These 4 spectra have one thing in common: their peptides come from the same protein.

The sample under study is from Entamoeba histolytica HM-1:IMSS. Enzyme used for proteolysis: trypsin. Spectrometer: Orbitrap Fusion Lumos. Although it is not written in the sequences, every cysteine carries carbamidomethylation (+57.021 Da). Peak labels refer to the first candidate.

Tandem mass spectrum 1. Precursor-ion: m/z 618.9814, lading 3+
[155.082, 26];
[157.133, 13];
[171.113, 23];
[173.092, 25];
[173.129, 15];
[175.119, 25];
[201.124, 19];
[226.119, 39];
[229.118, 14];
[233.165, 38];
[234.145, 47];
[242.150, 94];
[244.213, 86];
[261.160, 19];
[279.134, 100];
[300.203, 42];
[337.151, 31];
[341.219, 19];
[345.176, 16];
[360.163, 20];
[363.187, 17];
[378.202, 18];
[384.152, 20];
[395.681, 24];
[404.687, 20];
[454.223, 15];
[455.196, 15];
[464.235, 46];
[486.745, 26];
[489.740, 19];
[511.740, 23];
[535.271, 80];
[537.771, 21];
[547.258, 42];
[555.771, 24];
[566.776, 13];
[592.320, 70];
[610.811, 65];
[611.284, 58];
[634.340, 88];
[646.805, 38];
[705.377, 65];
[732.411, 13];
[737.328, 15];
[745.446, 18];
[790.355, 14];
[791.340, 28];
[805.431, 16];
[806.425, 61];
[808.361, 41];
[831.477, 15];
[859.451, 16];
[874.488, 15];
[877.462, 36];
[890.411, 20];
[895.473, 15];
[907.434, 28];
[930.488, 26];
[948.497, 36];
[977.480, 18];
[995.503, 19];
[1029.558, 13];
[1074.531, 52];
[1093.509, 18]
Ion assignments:
- y3-H2O^2, 173.092
- a2, 233.165
- y2, 234.145
- internal AVA, 242.150
- b2, 261.160
- y3-H2O, 345.176
- y3, 363.187
- y4, 464.235
- y5, 535.271
- y6, 634.340
- y7, 705.377
- b6, 737.328
- b7-H2O, 790.355
- b7-NH3, 791.340
- y8, 806.425
- b7, 808.361
- y9-H2O, 859.451
- y9, 877.462
- b8-NH3, 890.411
- b8, 907.434
- y10-H2O, 930.488
- y10, 948.497
- y11-H2O, 1029.558
Peptide candidates: {"IFNNM[Oxidation]TAVAATAVATESK": "secure, 99%"}

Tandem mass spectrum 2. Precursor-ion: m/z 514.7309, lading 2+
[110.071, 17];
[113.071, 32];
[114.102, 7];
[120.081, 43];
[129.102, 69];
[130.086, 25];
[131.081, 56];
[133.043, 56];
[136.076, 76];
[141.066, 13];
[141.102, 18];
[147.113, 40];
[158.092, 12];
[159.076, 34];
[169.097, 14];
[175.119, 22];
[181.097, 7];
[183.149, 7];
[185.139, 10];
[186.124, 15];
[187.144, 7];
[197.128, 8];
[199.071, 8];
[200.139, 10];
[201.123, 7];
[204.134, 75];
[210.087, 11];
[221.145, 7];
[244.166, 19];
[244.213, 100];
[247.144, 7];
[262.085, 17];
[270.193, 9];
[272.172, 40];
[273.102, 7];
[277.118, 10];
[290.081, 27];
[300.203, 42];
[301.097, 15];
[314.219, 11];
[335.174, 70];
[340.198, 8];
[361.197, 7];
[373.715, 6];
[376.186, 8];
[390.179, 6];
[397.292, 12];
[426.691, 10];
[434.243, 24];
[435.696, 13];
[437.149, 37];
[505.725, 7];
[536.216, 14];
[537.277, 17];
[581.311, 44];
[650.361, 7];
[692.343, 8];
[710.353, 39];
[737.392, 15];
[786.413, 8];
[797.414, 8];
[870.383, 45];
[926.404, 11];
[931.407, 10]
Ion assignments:
- Imm-F, 120.081
- y1-H2O, 129.102
- y1-NH3, 130.086
- a2, 131.081
- Imm-C(cam), 133.043
- b2-H2O, 141.066
- y1, 147.113
- b2, 159.076
- y2-H2O, 186.124
- y2, 204.134
- b3-H2O, 301.097
- y3, 335.174
- internal EFV, 376.186
- y7-H2O^2, 426.691
- y4, 434.243
- y7^2, 435.696
- internal CEF, 437.149
- parent-H2O^2, 505.725
- internal CEFV, 536.216
- y5, 581.311
- y6-H2O, 692.343
- y6, 710.353
- y7, 870.383
Peptide candidates: {"GTCEFVMGK": "secure, 99%"}

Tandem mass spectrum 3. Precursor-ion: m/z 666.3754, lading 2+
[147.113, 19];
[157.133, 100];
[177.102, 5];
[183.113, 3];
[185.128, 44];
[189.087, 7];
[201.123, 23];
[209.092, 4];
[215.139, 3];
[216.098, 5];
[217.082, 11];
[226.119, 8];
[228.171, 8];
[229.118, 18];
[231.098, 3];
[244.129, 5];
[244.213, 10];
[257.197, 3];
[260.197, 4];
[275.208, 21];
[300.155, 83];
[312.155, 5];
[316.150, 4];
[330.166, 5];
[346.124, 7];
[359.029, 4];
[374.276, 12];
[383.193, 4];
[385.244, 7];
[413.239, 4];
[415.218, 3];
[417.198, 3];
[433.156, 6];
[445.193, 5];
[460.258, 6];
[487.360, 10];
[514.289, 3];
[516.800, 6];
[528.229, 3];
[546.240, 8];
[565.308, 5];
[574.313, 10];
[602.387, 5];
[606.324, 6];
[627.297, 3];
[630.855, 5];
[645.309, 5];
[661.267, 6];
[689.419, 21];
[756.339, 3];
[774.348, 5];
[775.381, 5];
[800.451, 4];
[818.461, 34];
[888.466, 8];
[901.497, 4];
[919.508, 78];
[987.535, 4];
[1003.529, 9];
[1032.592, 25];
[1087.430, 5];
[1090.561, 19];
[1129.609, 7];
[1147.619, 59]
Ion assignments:
- y1, 147.113
- a2, 157.133
- b2, 185.128
- internal LD-CO, 201.123
- internal LT, 215.139
- internal VK, 228.171
- internal LD, 229.118
- internal TE, 231.098
- y2-H2O, 257.197
- y2, 275.208
- b3, 300.155
- internal DLT-H2O, 312.155
- internal SDI, 316.150
- internal DLT, 330.166
- y3, 374.276
- a4, 385.244
- b4, 413.239
- internal SDIV, 415.218
- internal TESD, 433.156
- y8^2, 460.258
- y4, 487.360
- b5, 514.289
- y9^2, 516.800
- y10-H2O^2, 565.308
- y10^2, 574.313
- y5, 602.387
- y11^2, 630.855
- y6, 689.419
- y7-H2O, 800.451
- y7, 818.461
- y8-H2O, 901.497
- y8, 919.508
- y9, 1032.592
- y10-H2O, 1129.609
- y10, 1147.619
Peptide candidates: {"ALDLTESDIVKK": "secure, 99%"}
Likely interfering peptide: SEEVLDDAEVVK, 2+, precursor 666.83. Ions: b2 217.082, b3 346.124, b4 445.193, y7 775.381, y8 888.466, y9 987.535

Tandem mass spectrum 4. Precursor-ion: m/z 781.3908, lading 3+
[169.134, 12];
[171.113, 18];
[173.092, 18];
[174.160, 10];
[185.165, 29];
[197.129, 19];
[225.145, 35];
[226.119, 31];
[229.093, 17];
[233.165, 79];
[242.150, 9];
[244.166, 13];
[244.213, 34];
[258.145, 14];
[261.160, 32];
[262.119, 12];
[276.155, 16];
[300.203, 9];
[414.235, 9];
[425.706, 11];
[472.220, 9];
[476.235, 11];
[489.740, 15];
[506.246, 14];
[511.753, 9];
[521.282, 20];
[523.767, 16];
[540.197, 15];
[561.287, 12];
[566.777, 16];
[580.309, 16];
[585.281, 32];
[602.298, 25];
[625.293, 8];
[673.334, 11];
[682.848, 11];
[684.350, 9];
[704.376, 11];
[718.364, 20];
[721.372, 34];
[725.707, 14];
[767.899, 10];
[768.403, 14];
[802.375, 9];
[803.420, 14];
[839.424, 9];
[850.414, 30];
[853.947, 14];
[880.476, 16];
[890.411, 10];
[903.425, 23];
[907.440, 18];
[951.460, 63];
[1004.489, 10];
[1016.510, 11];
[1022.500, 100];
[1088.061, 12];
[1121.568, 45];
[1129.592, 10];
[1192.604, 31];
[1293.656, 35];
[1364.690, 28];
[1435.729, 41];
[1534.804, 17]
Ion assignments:
- internal AV, 171.113
- internal TA, 173.092
- internal NN, 229.093
- a2, 233.165
- internal AVA, 242.150
- y2-H2O, 258.145
- b2, 261.160
- internal FN, 262.119
- y2, 276.155
- y7^2, 425.706
- b4-NH3, 472.220
- y8^2, 476.235
- y4, 506.246
- y9^2, 511.753
- y10^2, 561.287
- b6-CH4SO, 673.334
- y13^2, 682.848
- y14^2, 718.364
- y6, 721.372
- y15^2, 767.899
- y15^2+i, 768.403
- y16^2, 803.420
- y7, 850.414
- y17^2, 853.947
- b8-NH3, 890.411
- b8, 907.440
- y8, 951.460
- y9-H2O, 1004.489
- y9, 1022.500
- y10, 1121.568
- y11, 1192.604
- y12, 1293.656
- y13, 1364.690
- y14, 1435.729
- y15, 1534.804
Peptide candidates: {"IFNNM[Oxidation]TAVAATAVATESKTEEK": "secure, 99%"}

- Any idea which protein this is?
  60S acidic ribosomal protein P0 (EHI_090400, B1N2Z3).

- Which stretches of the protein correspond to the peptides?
  GTCEFVMGK (56-64), ALDLTESDIVKK (210-221), IFNNMTAVAATAVATESK (272-289), IFNNMTAVAATAVATESKTEEK (272-293).

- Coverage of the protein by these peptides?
  14% of the sequence (43 out of 316 residues).